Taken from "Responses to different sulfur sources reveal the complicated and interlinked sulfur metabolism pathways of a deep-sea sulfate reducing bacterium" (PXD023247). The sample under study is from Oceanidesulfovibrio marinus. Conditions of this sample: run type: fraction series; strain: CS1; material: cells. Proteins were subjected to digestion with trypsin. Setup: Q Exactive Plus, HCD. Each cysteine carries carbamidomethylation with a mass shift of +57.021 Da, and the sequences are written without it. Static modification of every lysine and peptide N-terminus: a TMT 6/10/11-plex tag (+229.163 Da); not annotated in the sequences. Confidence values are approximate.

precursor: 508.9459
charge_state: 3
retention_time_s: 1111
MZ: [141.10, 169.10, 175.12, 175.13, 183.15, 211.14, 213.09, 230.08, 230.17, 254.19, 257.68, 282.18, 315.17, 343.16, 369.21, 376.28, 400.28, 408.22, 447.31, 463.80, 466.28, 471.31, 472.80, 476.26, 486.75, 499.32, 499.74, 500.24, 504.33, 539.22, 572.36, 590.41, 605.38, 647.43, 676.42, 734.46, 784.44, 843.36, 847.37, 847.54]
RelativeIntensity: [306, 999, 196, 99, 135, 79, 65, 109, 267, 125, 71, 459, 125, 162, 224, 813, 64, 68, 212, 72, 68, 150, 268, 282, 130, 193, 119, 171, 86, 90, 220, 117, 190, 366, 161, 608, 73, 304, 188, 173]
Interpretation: AVATPDM(ox)M(ox)AK
ID confidence: 99%
Molecular formula: C59[13C]8H115N13[15N]2O20S2 | Theoretical neutral mass: 1523.8093 Da | Error: +4.3 ppm | Backbone bonds with an ion: 6 of 9 | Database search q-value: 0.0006 | Protein match: Large ribosomal subunit protein uL1 (rplA, A0A6P1ZIH1) | Protein positions: 113-122 | Observed mass: 1523.816 Da | Residues the ladder does not order: A1-V2, P5-D6
Matched peaks:
mz,ion
376.28,y1
230.17,cleaved tag
572.36,b4
447.31,y2
471.31,b3
784.44,b6
400.28,b2